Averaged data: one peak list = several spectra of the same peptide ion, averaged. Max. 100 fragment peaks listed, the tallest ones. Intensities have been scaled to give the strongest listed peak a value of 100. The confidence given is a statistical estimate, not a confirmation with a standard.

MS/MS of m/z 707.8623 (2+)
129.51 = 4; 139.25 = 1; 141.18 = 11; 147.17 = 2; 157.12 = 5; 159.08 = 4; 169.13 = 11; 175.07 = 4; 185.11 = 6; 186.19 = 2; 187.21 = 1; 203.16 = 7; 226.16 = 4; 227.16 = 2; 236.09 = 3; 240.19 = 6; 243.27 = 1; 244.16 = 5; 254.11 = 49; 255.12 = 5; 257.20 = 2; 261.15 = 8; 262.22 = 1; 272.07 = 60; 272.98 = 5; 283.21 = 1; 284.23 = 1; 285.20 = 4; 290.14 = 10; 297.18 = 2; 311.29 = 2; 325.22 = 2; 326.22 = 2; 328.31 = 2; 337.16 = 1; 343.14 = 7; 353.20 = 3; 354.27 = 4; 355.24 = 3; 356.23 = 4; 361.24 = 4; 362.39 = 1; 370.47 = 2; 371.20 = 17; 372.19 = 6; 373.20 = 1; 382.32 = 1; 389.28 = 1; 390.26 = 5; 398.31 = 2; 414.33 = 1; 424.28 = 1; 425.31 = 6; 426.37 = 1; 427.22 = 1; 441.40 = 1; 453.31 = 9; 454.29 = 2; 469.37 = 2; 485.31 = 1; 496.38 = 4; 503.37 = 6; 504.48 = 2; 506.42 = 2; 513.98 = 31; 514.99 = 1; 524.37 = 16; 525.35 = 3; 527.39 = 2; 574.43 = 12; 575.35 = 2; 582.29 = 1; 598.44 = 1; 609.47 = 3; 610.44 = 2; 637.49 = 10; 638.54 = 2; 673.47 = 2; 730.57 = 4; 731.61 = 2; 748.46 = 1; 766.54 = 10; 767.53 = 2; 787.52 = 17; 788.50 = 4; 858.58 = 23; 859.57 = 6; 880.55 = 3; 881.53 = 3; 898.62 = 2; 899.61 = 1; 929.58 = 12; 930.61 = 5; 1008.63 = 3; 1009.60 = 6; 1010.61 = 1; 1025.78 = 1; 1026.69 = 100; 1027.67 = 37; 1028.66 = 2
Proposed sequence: DSSVPAAGGVAIENK, 0.99
Elemental formula: C59H99N17O23; Calculated monoisotopic mass: 1413.7100 Da; Share of listed intensity explained: 60%; Source protein: Chalcone--flavanone isomerase (CHI, Q08704); Residues: 165-179
Labelled peaks: 261.15 is y2 | 390.26 is y3 | 503.37 is y4 | 574.43 is y5 | 673.47 is y6 | 730.57 is y7 | 787.52 is y8 | 858.58 is y9 | 929.58 is y10 | 1026.69 is y11 | 513.98 is y11 2+ | 203.16 is b2 | 290.14 is b3 | 244.16 is y2-NH3 | 1008.63 is y11-H2O | 1009.60 is y11-NH3 | 185.11 is b2-H2O | 272.07 is b3-H2O | 371.20 is b4-H2O | 175.07 is a2 | 361.24 is a4 | 504.48 is y4 M+1 | 575.35 is y5 M+1 | 731.61 is y7 M+1 | 788.50 is y8 M+1 | 859.57 is y9 M+1 | 930.61 is y10 M+1 | 1010.61 is y11-NH3 M+1 | 1027.67 is y11 M+1

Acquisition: Biological source: Zea mays. Method used for fragmentation: HCD. Low-resolution MS/MS; allow 0.5 m/z on fragment masses.